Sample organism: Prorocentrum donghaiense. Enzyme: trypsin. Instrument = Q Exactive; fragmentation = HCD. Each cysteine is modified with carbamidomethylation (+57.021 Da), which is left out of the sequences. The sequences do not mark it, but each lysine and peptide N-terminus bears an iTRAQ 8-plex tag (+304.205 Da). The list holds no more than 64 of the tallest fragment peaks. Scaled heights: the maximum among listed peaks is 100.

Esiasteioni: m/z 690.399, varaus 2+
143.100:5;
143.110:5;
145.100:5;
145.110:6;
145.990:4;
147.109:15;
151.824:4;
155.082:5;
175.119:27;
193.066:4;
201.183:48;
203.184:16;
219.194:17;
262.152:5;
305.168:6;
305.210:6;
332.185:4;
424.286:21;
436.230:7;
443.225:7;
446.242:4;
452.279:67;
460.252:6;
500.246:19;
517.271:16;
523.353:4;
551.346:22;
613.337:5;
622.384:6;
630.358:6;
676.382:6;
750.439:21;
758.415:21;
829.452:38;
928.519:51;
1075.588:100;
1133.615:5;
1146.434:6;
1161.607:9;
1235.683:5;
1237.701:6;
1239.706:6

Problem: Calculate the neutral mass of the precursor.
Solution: 1378.783 Da, i.e. (m/z − 1.00728) × 2.

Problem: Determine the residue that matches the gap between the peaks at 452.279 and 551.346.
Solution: They sit 99.067 apart, and that matches valine (V) (residue mass 99.068).

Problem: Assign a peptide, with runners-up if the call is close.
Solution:
  FVAGAIGPTSR: confident, 99%

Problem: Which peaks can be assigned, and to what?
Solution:
  155.082 internal-GP
  175.119 y1
  262.152 y2
  305.210 whole tag
  424.286 a1
  443.225 y4-NH3
  452.279 b1
  460.252 y4
  500.246 y5-NH3
  517.271 y5
  523.353 a2
  551.346 b2
  613.337 y6-NH3
  622.384 b3
  630.358 y6
  750.439 b5
  758.415 y8
  829.452 y9
  928.519 y10

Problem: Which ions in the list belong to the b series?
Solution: b1, b2, b3 and b5.

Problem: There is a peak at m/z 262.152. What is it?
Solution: m/z 262.152 represents y2, namely the last 2 residues (SR), charge 1+.

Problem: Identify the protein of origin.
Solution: methionine synthase (PCOR1329_LOCUS54712, A0ABN9V5N9, Prorocentrum cordatum), residues 210 to 220; number of other genes with the same peptide: 2.